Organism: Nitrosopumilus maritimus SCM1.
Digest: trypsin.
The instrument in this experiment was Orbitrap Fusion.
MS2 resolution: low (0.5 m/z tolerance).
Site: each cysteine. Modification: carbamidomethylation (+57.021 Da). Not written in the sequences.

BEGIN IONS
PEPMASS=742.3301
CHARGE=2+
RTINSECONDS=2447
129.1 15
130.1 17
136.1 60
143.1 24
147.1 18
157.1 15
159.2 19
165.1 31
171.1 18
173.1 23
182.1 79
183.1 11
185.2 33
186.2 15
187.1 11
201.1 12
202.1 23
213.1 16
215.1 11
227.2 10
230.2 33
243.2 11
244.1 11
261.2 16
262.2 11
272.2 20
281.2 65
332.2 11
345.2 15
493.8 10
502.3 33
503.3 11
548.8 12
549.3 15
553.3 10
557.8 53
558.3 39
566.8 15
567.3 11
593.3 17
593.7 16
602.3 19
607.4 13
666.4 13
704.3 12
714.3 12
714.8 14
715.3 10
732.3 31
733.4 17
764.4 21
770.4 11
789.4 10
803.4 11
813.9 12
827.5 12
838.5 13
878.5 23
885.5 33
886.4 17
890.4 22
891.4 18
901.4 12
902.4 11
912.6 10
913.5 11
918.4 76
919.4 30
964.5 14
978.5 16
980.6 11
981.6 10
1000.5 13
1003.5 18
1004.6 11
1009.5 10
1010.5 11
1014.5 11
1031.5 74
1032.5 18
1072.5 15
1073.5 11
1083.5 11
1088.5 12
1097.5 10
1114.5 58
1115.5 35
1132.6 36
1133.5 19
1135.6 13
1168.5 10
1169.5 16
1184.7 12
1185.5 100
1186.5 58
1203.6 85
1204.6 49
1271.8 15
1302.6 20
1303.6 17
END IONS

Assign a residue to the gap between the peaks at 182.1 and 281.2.
Here the gap is 99.1, a match for valine (V) with its residue mass of 99.1.

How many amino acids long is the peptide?
Residue count: 12.

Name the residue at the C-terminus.
Y (tyrosine).

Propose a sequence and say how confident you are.
NDDYSHWLTAVY (0.99)

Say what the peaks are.
imm(Y)	136.1
imm(W)	159.2
y1	182.1
a2	202.1
b2-17	213.1
b2	230.2
y2	281.2
b3	345.2
b6-18	714.3
b6	732.3
b7-17	901.4
b7	918.4
b7 isotope	919.4
b8-17	1014.5
b8	1031.5
b8 isotope	1032.5
b9-18	1114.5
b9-18 isotope	1115.5
b9	1132.6
b9 isotope	1133.5
b10-18	1185.5
b10-18 isotope	1186.5
b10	1203.6
b10 isotope	1204.6
b11	1302.6
b11 isotope	1303.6

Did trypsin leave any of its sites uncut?
No missed cleavages.

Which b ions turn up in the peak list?
b2, b3, b6, b7, b8, b9, b10 and b11.

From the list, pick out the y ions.
y1 and y2.

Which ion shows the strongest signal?
It is b10-18 at m/z 1185.5: the first 10 residues (NDDYSHWLTA), charge 1+ after loss of water.